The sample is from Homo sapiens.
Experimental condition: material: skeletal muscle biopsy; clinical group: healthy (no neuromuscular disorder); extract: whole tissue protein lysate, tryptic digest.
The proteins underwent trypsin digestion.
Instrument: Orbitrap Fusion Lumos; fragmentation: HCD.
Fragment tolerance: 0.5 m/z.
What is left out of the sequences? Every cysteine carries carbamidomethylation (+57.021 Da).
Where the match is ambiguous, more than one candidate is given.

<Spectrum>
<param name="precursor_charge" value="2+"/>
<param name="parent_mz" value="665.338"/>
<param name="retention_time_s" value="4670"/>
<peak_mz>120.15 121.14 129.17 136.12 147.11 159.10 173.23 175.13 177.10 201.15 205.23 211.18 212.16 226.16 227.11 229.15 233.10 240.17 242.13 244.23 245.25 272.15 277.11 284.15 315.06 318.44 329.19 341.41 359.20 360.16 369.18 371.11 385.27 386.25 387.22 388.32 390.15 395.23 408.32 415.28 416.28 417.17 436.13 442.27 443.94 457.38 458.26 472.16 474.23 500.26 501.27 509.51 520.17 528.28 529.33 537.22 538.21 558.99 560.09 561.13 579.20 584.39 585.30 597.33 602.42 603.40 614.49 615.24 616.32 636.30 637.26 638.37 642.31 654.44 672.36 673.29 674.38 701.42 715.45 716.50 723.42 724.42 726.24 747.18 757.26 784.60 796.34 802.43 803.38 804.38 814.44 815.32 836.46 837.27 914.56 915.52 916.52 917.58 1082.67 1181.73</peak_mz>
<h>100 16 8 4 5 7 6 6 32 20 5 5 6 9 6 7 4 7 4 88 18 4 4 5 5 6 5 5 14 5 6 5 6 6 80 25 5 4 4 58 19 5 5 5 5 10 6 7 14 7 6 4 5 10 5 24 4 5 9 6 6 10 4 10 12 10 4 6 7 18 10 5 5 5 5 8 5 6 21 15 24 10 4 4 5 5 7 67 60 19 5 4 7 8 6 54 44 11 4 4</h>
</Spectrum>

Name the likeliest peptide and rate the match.
[Gln->pyro-Glu]-QVGFLSLQDDPK
Est. probability: 0.99

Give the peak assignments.
120.15 (imm F) | 129.17 (y1-H2O) | 147.11 (y1) | 211.18 (b2) | 226.16 (y2-H2O) | 240.17 (a3) | 244.23 (y2) | 359.20 (y3) | 387.22 (a4) | 415.28 (b4) | 416.28 (b4 iso1) | 474.23 (y4) | 500.26 (a5) | 528.28 (b5) | 584.39 (y5-H2O) | 597.33 (b6-H2O) | 602.42 (y5) | 715.45 (y6) | 802.43 (y7) | 915.52 (y8)